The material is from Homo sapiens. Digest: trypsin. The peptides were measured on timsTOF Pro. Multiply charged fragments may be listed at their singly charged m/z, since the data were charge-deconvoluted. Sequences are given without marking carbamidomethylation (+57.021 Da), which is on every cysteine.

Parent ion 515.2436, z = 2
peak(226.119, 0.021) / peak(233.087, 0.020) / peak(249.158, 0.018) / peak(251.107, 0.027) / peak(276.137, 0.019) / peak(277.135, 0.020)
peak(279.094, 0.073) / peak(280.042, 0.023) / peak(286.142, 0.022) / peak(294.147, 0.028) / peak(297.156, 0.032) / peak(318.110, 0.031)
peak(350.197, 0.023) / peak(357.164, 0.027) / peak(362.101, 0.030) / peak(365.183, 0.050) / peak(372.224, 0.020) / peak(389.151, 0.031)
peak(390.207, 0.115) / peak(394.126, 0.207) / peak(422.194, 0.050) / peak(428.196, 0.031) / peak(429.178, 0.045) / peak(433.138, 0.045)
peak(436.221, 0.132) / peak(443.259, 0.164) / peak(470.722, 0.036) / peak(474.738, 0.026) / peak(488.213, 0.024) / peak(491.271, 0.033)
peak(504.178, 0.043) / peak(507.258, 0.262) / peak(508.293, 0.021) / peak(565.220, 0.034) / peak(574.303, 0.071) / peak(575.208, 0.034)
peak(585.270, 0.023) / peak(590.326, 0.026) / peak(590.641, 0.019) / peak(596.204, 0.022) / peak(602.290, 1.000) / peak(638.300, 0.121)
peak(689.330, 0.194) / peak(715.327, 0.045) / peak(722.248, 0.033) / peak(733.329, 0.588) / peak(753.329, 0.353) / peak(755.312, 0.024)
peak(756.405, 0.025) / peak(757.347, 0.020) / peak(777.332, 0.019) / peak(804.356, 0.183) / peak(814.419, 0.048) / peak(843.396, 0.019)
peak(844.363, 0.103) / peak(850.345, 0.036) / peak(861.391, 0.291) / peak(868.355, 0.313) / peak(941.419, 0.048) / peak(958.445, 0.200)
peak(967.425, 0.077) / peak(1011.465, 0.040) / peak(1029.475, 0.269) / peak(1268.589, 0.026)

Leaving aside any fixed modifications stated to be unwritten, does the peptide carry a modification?
No reportable modification.

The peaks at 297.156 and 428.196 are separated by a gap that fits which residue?
Here the gap is 131.040, a match for methionine (M) with its residue mass of 131.040.

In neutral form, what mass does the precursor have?
Applying (m/z − 1.00728) × 2 yields 1028.473 Da.

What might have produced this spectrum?
APQMPDSQR, 99%

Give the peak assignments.
602.290 is y5 | 733.329 is y6 | 861.391 is y7 | 1029.475 is precursor | 958.445 is y8 | 390.207 is y3 | 844.363 is y7-17 | 422.194 is y7-18^2 | 941.419 is y8-17 | 715.327 is y6-18 | 470.722 is y8-18^2 | 297.156 is b3 | 428.196 is b4 | 488.213 is y4-17 | 585.270 is y5-17 | 226.119 is int(PQ)

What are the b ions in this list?
b3 and b4.

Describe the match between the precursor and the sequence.
theoretical_mz=515.2427; error=+1.7 ppm.

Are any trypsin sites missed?
Count: 0.